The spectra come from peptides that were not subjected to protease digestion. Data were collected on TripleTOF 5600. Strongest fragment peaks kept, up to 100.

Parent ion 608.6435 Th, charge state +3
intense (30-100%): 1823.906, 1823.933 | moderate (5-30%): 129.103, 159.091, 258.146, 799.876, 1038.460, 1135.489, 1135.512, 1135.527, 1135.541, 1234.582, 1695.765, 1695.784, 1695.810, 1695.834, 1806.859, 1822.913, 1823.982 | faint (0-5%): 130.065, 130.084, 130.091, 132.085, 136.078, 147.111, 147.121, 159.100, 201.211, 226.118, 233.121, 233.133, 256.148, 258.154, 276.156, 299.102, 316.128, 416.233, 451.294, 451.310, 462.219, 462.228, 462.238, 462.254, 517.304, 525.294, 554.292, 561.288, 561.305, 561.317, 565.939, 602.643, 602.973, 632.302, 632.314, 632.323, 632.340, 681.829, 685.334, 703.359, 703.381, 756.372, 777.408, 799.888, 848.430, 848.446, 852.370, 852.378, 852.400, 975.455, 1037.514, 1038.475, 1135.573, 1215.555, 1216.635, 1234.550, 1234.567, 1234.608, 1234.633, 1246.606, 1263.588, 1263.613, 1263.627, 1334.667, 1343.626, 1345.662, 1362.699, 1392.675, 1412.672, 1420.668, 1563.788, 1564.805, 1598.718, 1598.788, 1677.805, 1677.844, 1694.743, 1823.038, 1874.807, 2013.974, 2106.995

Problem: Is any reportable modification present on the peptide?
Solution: No, none.

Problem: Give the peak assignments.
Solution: 147.111 (y1), 276.156 (y2), 462.238 (y3), 561.305 (y4), 1412.672 (y12), 1598.788 (y13), 799.888 (y13++), 1695.810 (y14), 1263.613 (b11), 632.314 (b11++), 1362.699 (b12), 1677.805 (b14), 129.103 (y1-H2O), 130.084 (y1-NH3), 258.146 (y2-H2O), 462.219 (y7-NH3++), 1246.606 (b11-NH3), 1345.662 (b12-NH3), 602.643 (precursor-H2O+++), 602.973 (precursor-NH3+++), 1823.906 (precursor), 136.078 (imm Y), 159.091 (imm W)

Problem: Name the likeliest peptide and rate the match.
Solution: KPWGRTASYTDVWEK
Confidence: 99%

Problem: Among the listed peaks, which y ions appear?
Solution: y1, y2, y3, y4, y12, y13 and y14.